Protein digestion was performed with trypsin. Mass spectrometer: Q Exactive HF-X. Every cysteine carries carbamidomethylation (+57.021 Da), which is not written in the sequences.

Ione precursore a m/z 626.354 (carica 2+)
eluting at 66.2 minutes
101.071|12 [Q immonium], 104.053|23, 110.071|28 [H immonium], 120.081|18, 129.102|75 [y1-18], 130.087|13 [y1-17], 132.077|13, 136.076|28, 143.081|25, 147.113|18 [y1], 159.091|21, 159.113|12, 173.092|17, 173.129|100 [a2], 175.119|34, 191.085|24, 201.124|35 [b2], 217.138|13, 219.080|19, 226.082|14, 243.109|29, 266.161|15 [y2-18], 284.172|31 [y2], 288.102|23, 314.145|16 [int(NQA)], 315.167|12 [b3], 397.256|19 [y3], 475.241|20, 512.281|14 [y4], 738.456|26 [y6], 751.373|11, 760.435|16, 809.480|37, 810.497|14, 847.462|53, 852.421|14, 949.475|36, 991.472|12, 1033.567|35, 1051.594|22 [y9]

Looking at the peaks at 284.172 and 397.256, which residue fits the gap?
Gap of 113.084 observed, consistent with residue mass 113.084 for leucine or isoleucine (L/I).

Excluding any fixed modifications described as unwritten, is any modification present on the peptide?
No, there is none to report.

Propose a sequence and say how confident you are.
TVNQALLDLHK 0.99

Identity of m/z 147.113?
The signal at m/z 147.113 is annotated y1: the last residue (K), charge 1+.

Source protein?
Ferritin (DPMN_005114, A0A9D4RTK9, Dreissena polymorpha), residues 107 to 117.

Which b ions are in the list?
b2 and b3.

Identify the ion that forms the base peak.
At m/z 173.129: a2, corresponding to the first 2 residues (TV), charge 1+, minus CO.